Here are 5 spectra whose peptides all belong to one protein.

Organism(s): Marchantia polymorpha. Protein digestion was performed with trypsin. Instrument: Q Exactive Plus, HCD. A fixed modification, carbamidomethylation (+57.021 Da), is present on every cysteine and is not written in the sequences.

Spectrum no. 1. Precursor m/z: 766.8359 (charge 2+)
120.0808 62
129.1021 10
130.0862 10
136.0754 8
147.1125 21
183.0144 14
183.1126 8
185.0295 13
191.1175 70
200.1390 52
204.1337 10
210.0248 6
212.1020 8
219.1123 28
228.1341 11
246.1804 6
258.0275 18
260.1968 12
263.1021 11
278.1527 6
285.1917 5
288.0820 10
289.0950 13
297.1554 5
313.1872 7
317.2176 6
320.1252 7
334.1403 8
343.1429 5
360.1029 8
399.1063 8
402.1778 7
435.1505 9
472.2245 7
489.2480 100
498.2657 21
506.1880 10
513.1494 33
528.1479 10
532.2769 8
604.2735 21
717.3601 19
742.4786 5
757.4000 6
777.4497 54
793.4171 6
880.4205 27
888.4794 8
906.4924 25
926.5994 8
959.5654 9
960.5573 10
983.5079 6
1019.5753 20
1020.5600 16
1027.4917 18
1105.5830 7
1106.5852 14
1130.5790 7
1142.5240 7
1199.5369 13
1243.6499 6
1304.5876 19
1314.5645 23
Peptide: AFDGDFYLDPNMK (strong, 90%)
Explained peaks: 120.0808 F immonium | 129.1021 y_1-H2O | 130.0862 y_1-NH3 | 136.0754 Y immonium | 147.1125 y_1 | 191.1175 a_2 | 212.1020 internal PN | 219.1123 b_2 | 263.1021 internal FD | 278.1527 y_2 | 288.0820 internal DGD | 320.1252 internal FDG | 334.1403 b_3 | 343.1429 internal PNM | 435.1505 internal FDGD | 472.2245 y_4-NH3 | 489.2480 y_4 | 506.1880 b_5 | 604.2735 y_5 | 717.3601 y_6 | 880.4205 y_7 | 1027.4917 y_8 | 1142.5240 y_9 | 1199.5369 y_10 | 1314.5645 y_11

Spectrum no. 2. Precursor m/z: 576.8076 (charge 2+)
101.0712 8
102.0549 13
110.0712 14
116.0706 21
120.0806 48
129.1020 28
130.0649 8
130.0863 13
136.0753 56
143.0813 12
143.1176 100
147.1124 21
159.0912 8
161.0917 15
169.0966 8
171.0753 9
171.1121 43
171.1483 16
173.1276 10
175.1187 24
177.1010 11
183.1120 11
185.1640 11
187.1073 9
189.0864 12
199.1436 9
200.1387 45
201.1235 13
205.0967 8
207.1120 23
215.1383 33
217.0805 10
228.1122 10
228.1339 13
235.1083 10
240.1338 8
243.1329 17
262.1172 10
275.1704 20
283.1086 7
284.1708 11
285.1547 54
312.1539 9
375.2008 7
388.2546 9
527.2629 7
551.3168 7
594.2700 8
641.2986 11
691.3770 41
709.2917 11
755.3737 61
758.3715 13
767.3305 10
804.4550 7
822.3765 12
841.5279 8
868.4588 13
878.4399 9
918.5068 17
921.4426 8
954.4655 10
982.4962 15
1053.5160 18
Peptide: GINIGM(ox)YLGAK (very strong, 99%)
Explained peaks: 129.1020 y_1-H2O | 130.0863 y_1-NH3 | 136.0753 Y immonium | 143.1176 a_2 | 147.1124 y_1 | 171.1121 b_2 | 200.1387 y_2-H2O | 201.1235 y_2-NH3 | 275.1704 y_3 | 285.1547 b_3 | 388.2546 y_4 | 551.3168 y_5 | 691.3770 y_7-CH4SO | 755.3737 y_7 | 804.4550 y_8-CH4SO | 868.4588 y_8 | 878.4399 b_8 | 918.5068 y_9-CH4SO | 982.4962 y_9

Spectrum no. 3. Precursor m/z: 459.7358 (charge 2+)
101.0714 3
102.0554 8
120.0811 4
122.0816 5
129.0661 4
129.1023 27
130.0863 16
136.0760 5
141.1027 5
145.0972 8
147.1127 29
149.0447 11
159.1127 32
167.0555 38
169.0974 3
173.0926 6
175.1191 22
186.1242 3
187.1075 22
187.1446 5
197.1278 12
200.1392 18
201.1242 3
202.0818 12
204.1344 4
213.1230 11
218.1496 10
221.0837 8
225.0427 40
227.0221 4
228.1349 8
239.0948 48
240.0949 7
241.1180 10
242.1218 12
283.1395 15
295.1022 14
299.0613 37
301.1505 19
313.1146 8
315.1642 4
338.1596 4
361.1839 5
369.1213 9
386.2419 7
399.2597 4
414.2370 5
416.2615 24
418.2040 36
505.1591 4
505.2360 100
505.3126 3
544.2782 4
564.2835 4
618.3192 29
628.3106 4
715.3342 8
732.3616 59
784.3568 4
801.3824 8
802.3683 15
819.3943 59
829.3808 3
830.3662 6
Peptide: VSNLSGGER (very strong, 99%)
Explained peaks: 102.0554 E immonium | 159.1127 a_2 | 169.0974 b_2-H2O | 175.1191 y_1 | 187.1075 b_2 | 200.1392 internal NL-CO | 201.1242 internal LS | 202.0818 internal SN | 228.1349 internal NL | 283.1395 b_3-H2O | 301.1505 b_3 | 315.1642 internal SNL | 361.1839 y_3 | 386.2419 a_4 | 414.2370 b_4 | 418.2040 y_4 | 505.2360 y_5 | 618.3192 y_6 | 715.3342 y_7-NH3 | 732.3616 y_7 | 801.3824 y_8-H2O | 802.3683 y_8-NH3 | 819.3943 y_8

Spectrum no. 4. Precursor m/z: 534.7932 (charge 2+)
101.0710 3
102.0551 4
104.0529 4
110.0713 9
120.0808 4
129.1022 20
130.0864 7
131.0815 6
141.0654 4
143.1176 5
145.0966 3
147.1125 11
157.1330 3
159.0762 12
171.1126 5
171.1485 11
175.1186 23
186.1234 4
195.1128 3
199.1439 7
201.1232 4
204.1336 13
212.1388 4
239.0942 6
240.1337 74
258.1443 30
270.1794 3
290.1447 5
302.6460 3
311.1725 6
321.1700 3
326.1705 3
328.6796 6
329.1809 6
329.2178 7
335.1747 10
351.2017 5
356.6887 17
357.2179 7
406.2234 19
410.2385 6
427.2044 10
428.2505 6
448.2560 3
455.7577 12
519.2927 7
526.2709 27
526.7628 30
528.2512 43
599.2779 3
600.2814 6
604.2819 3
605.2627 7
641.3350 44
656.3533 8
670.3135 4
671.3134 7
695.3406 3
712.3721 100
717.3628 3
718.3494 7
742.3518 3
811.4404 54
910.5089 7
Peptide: GTVVAITHDR (very strong, 99%)
Explained peaks: 110.0713 H immonium | 131.0815 a_2 | 141.0654 b_2-H2O | 143.1176 internal VA-CO | 159.0762 b_2 | 171.1126 internal VA | 171.1485 internal VV-CO | 175.1186 y_1 | 199.1439 internal VV | 201.1232 internal TV | 240.1337 b_3-H2O | 258.1443 b_3 | 270.1794 internal VVA | 290.1447 y_2 | 321.1700 y_5++ | 356.6887 y_6++ | 406.2234 y_7++ | 410.2385 b_5-H2O | 427.2044 y_3 | 428.2505 b_5 | 455.7577 y_8++ | 528.2512 y_4 | 641.3350 y_5 | 695.3406 y_6-NH3 | 712.3721 y_6 | 811.4404 y_7 | 910.5089 y_8

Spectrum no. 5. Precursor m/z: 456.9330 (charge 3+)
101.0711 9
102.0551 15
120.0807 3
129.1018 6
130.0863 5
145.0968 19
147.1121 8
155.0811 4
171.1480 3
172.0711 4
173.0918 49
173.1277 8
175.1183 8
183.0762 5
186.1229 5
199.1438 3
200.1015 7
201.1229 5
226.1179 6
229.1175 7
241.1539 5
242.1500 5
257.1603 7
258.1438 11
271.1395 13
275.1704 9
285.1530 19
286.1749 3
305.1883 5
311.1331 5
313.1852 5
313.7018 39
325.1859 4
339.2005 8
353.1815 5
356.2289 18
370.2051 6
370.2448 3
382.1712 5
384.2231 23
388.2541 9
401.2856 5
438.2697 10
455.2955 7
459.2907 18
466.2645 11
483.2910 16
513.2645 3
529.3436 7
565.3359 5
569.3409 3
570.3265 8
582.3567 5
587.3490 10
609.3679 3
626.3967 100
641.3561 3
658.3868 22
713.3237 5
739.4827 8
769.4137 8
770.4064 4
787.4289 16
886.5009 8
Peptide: LGNVVVEAQALQK (very strong, 99%)
Explained peaks: 101.0711 Q immonium | 102.0551 E immonium | 129.1018 y_1-H2O | 130.0863 y_1-NH3 | 147.1121 y_1 | 257.1603 a_3 | 258.1438 y_2-NH3 | 271.1395 internal GNV | 275.1704 y_2 | 285.1530 b_3 | 313.1852 internal NVV | 356.2289 a_4 | 370.2051 internal GNVV | 370.2448 y_3-H2O | 384.2231 b_4 | 388.2541 y_3 | 455.2955 a_5 | 459.2907 y_4 | 466.2645 b_5-NH3 | 483.2910 b_5 | 565.3359 b_6-NH3 | 570.3265 y_5-NH3 | 582.3567 b_6 | 587.3490 y_5 | 641.3561 y_6-NH3 | 658.3868 y_6 | 769.4137 y_7-H2O | 770.4064 y_7-NH3 | 787.4289 y_7 | 886.5009 y_8

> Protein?
ABC transporter domain-containing protein (AXG93_531s1170, A0A176VP08).

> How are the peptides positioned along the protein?
GINIGMYLGAK (124-134), AFDGDFYLDPNMK (158-170), GTVVAITHDR (310-319), LGNVVVEAQALQK (421-433), VSNLSGGER (544-552).

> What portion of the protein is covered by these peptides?
Out of 654 residues, 56; that is 9%.